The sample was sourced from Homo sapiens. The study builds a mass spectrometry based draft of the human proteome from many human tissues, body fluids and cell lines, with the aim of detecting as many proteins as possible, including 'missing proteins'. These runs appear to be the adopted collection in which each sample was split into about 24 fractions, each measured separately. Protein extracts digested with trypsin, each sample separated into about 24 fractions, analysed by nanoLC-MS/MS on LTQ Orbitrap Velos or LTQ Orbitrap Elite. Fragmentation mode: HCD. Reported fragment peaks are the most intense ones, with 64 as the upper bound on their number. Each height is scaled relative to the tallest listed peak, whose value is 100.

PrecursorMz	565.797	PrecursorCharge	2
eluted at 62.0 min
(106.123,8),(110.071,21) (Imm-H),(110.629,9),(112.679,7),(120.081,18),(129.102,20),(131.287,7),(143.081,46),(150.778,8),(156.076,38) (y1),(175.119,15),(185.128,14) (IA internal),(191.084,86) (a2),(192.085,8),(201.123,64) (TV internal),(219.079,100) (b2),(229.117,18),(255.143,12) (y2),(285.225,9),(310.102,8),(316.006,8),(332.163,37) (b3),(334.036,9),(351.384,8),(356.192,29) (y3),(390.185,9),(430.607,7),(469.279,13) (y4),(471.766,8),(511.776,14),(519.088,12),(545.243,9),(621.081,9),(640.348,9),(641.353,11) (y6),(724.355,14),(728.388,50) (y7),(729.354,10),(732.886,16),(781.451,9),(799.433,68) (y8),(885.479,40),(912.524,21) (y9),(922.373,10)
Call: SMIASTAITVH
How sure: almost certain, 99%
Calculated monoisotopic mass: 1129.5801 Da; Explained intensity: 60%; Taxon: Homo sapiens; Neutral mass: 1129.579 Da